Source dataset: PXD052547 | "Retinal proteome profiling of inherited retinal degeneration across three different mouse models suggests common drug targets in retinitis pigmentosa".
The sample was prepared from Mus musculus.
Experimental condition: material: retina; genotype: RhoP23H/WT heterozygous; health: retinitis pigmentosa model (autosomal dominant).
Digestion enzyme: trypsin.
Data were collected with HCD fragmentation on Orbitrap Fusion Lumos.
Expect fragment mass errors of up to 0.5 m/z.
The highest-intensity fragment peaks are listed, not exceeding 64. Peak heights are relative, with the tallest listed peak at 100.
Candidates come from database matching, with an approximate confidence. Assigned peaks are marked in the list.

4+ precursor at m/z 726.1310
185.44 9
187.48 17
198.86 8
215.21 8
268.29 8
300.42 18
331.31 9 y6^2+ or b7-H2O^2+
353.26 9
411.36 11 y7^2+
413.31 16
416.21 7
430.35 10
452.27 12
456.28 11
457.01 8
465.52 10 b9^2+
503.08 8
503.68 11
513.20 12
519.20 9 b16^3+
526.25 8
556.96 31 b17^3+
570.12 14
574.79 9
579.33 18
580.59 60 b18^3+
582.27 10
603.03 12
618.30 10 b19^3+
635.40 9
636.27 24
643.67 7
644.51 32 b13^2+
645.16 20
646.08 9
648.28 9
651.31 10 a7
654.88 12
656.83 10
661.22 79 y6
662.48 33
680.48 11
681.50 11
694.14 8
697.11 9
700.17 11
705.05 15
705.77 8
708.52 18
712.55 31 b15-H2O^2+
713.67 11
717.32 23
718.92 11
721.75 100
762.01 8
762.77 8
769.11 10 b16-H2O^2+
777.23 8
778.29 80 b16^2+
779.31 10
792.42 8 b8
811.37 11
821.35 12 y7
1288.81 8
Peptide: QVASHVGLHSASIPGILALDLC(cam)PSDTNK picked at isotope +1 (confidence 65%)
Neutral mass: 2900.495 Da (M+1 peak)